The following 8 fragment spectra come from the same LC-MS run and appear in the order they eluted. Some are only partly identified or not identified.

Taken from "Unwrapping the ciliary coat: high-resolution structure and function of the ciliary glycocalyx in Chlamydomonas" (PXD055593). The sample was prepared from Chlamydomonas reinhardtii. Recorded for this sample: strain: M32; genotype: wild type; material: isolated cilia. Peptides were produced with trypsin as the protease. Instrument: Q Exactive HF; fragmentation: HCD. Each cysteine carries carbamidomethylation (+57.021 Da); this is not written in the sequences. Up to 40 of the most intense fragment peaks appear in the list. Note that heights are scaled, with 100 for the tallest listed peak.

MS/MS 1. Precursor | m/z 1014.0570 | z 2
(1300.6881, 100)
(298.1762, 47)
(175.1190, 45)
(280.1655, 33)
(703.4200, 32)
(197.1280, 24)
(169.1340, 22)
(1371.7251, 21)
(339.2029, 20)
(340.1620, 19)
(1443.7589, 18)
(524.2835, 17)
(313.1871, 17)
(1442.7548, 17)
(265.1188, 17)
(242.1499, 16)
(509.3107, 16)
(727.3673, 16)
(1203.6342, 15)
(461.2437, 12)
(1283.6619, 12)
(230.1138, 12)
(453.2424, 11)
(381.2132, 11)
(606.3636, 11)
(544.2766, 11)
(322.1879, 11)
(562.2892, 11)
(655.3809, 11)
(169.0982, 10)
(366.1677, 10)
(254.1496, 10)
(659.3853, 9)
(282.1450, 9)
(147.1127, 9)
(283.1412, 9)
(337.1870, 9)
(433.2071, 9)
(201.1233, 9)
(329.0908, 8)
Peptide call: LSAAAGLAAPPSSSSVGSVAGLR with an M+1 precursor
Chance of being right: 90%
Protein: protein-tyrosine-phosphatase (CHLRE_02g105400v5, A0A2K3E2J4); Protein positions: 613-635
Explained peaks: y1+ (175.1190), b2+ (201.1233), SAA internal (230.1138), AGL internal (242.1499), b3-H2O+ (254.1496), PPS internal (282.1450), AAGL internal (313.1871), AAPP internal (337.1870), b6-H2O+ (453.2424), b8+ (655.3809), y7+ (659.3853), y13+ (1203.6342), y14-NH3+ (1283.6619), y14+ (1300.6881), y15+ (1371.7251), y16+ (1442.7548), y16+ M+1 (1443.7589)

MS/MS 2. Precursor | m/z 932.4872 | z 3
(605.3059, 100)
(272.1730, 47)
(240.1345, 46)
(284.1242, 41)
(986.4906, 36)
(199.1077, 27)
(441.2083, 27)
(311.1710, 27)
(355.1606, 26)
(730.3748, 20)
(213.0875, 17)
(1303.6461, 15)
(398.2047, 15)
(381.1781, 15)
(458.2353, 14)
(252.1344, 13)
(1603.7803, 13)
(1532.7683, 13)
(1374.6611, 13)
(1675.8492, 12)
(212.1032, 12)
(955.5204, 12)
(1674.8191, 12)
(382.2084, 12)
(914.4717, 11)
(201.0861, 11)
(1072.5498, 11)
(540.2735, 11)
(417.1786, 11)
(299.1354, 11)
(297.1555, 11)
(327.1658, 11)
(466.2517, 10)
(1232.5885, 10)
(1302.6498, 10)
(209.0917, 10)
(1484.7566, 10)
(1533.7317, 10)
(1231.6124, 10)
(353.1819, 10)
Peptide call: AAPTPAAAPAAGTAAASAAACTAEEAVAKPR with an M+3 precursor
Chance of being right: 60%
Explained peaks: b3+ (240.1345), y2+ (272.1730), b9-H2O+ (730.3748), y19-H2O++ (914.4717), y11+ (1231.6124), y12+ (1302.6498), y12+ M+1 (1303.6461)

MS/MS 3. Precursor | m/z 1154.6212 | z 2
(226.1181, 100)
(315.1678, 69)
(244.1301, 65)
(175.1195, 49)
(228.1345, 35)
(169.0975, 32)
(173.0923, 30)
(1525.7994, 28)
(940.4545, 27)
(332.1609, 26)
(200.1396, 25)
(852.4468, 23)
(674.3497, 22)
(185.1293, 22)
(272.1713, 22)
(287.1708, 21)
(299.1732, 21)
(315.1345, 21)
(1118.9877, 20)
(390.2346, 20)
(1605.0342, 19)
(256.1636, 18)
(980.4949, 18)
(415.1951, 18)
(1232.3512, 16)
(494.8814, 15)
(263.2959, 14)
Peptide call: ATAAINIQPAYLTGAYAIDDKK
Chance of being right: 90%
Mass error: +7.3 ppm; Termini: one end was not made by the enzyme
Explained peaks: PA internal (169.0975), b2+ (173.0923), AI internal (185.1293), IN-CO internal (200.1396), b3-H2O+ (226.1181), IN internal (228.1345), b3+ (244.1301), AAI internal (256.1636), a4+ (287.1708), AIN internal (299.1732), b4+ (315.1678), PAY internal (332.1609), y3+ (390.2346), y7+ (852.4468), y9+ (980.4949), y14+ (1525.7994)

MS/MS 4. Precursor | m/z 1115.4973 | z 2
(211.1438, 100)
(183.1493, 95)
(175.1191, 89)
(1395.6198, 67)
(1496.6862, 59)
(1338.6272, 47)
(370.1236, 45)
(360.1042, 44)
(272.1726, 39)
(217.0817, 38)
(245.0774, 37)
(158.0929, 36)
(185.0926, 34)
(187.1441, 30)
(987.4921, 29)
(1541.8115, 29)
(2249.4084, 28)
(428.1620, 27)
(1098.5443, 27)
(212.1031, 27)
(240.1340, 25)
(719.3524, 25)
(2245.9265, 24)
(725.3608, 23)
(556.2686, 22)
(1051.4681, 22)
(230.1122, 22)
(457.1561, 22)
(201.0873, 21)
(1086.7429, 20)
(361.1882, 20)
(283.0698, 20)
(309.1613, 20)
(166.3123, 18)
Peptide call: DEDPLYTGPSNSYAFFSYR with an M+1 precursor
Chance of being right: 90%
Explained peaks: y1-NH3+ (158.0929), y1+ (175.1191), a2+ (217.0817), b2+ (245.0774), b3+ (360.1042), b4+ (457.1561), y5+ (719.3524), y11+ (1338.6272), y13+ (1496.6862)

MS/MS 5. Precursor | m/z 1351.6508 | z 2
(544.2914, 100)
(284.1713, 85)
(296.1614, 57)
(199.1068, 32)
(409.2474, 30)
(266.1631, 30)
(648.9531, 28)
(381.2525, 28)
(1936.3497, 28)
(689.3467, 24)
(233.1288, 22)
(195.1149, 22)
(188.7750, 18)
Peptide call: PPTLPYEICNNVCDGIESVPYHK
Chance of being right: 60%
Explained peaks: b2+ (195.1149), y2-H2O+ (266.1631), y2+ (284.1713), b3+ (296.1614), a4+ (381.2525), b4+ (409.2474), y4+ (544.2914)

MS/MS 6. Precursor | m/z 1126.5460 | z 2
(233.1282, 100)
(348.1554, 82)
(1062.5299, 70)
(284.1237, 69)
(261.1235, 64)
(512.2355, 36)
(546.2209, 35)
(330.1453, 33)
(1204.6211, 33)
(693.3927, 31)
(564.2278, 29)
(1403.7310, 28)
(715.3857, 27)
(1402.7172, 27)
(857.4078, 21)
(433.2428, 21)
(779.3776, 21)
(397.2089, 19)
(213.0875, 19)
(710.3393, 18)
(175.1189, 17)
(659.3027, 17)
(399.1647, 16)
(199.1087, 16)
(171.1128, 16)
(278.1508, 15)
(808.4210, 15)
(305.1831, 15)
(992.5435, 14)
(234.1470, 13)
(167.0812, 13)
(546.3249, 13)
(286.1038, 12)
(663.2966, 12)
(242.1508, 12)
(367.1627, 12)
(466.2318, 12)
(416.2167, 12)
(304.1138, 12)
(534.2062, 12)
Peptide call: DAPYSSEVPTPDALDFIQASK with an M+1 precursor
Chance of being right: 99%
Protein: Dynein-1-beta heavy chain, flagellar inner arm I1 complex (DHC10, Q9MBF8); Protein positions: 1219-1239
Explained peaks: y2+ (234.1470), b3+ (284.1237), SSE-H2O internal (286.1038), SSE internal (304.1138), y3+ (305.1831), PYS-H2O internal (330.1453), PYS internal (348.1554), PDAL internal (397.2089), y4-NH3+ (416.2167), y4+ (433.2428), PDALD internal (512.2355), y5+ (546.3249), PYSSE internal (564.2278), PDALDF internal (659.3027), PYSSEV internal (663.2966), y6+ (693.3927), y7+ (808.4210), y9+ (992.5435), y11+ (1204.6211), y13+ (1402.7172), y13+ M+1 (1403.7310)

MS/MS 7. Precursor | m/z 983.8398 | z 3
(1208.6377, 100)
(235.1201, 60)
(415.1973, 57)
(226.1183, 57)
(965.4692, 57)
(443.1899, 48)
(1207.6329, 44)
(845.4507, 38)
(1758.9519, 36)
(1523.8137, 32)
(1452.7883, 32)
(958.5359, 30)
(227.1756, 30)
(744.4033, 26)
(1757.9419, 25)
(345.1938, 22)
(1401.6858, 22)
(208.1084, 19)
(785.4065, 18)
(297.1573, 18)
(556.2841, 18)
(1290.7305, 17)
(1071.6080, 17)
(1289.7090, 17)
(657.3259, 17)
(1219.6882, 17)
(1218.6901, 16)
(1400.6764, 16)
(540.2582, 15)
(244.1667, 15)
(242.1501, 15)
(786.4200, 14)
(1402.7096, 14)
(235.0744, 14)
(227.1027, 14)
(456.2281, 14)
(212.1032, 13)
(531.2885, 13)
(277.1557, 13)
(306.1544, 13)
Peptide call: ILM(+15.99)SGTESQLDPHAYAFLLTGGVGVAER with an M+1 precursor
Chance of being right: 90%
Protein: AAA+ ATPase domain-containing protein (CHLRE_02g107050v5, A0A2K3E2P7); Protein positions: 3419-3446
Explained peaks: b2+ (227.1756), PHA internal (306.1544), y5+ (531.2885), PHAYA internal (540.2582), y8+ (744.4033), y9+ (845.4507), y10+ (958.5359), y11+ (1071.6080), y12+ (1218.6901), y12+ M+1 (1219.6882), y13+ (1289.7090), y14+ (1452.7883), y15+ (1523.8137), y17+ (1757.9419), y17+ M+1 (1758.9519)

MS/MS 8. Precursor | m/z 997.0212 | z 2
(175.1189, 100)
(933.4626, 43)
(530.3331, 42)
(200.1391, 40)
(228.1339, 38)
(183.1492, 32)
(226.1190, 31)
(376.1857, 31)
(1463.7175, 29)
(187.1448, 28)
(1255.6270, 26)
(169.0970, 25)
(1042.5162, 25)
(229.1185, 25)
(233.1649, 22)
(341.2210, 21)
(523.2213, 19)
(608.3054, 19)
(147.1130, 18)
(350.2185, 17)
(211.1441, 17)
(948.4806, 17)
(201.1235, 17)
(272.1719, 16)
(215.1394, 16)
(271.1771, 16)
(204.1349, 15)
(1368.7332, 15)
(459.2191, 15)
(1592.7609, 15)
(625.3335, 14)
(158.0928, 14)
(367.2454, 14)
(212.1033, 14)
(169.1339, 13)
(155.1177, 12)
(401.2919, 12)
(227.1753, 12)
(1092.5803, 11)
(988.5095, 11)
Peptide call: PIREELYAQTFDELIR
Chance of being right: 99%
Mass error: -1.9 ppm; Termini: one end was not made by the enzyme
Explained peaks: y1-NH3+ (158.0928), y1+ (175.1189), a2+ (183.1492), b2+ (211.1441), LI internal (227.1753), y2-NH3+ (271.1771), b3-NH3+ (350.2185), b3+ (367.2454), y3+ (401.2919), y4+ (530.3331), b5-NH3+ (608.3054), b5+ (625.3335), y15++ (948.4806), prec-NH3++ (988.5095), y9+ (1092.5803), y10+ (1255.6270), y11+ (1368.7332), b12+ (1463.7175), b13+ (1592.7609)